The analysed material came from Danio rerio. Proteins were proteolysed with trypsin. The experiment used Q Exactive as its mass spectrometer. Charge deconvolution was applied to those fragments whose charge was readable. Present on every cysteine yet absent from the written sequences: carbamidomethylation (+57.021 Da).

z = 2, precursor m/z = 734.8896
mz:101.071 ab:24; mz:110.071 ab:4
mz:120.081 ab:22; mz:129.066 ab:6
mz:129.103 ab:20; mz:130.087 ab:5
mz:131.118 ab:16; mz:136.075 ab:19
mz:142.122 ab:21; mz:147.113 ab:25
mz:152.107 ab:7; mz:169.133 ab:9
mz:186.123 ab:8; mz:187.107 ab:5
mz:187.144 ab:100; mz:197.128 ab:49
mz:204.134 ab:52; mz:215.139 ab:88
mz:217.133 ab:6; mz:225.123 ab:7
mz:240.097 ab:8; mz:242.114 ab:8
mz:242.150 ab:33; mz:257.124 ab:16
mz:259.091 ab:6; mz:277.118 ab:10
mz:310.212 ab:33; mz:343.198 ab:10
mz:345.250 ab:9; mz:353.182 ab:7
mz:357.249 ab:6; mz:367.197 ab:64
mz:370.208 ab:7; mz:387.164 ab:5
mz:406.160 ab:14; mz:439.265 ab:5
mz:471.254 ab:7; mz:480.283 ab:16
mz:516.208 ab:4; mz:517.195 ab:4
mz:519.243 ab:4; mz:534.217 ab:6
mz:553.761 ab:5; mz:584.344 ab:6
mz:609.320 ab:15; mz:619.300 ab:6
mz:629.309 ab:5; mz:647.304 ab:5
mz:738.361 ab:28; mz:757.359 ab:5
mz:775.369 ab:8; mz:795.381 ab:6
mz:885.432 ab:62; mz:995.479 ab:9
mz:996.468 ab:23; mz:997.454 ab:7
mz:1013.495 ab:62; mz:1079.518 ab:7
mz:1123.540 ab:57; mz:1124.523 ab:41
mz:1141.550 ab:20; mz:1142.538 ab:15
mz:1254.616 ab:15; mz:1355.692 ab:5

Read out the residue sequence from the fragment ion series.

From precursor m/z 734.8896 and charge 2+, the neutral mass comes to 1467.765 Da.

Reading the y ions from the C-terminus, with water plus a proton (19.018) as the start:
y1 147.113: +128.095 = K
y2 204.134: +57.021 = G
y3 367.197: +163.063 = Y
y4 480.283: +113.086 = L/I
y5 609.320: +129.037 = E
y6 738.361: +129.041 = E
y7 885.432: +147.071 = F
y8 1013.495: +128.063 = Q
y9 1141.550: +128.055 = Q
y10 1254.616: +113.066 = L/I
Gap between the last y ion and the whole peptide (MH+): 214.16 = a stretch that the mass alone does not identify

b series read N-terminus first; origin at a proton (1.007):
b2 215.139: +214.132 = a gap, perhaps L/I + T
b ion 584.344: +369.205 = a stretch that the mass alone does not identify

Together the steps give [214.132 Da]LQQFEELYGK, with each open stretch written as its mass. L stands for leucine or isoleucine, which have the same mass.

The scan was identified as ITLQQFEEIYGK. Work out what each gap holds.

IT weighs 214.132, for the gap of 214.132.
Total: 1467.761 Da calculated, 1467.765 Da from the precursor.

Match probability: 0.99
Identified fragments: 187.144 a2, 215.139 b2, 367.197 y3, 885.432 y7, 1013.495 y8, 1123.540 y9-H2O, 204.134 y2, 197.128 b2-H2O, 1124.523 y9-NH3, 242.150 int LQ, 310.212 b3-H2O, 738.361 y6, 147.113 y1, 101.071 imm. Q, 996.468 y8-NH3, 120.081 imm. F, 129.103 y1-H2O, 1141.550 y9, 136.075 imm. Y, 257.124 int QQ, 480.283 y4, 1254.616 y10, 609.320 y5, 406.160 int FEE, 343.198 int TLQ, 277.118 int FE, 995.479 y8-H2O, 186.123 y2-H2O, 471.254 int TLQQ, 370.208 int LQQ, 534.217 int QFEE, 619.300 y10-NH3^2+, 584.344 b5, 259.091 int EE, 1355.692 y11, 130.087 y1-NH3, 187.107 y2-NH3, 519.243 int FEEI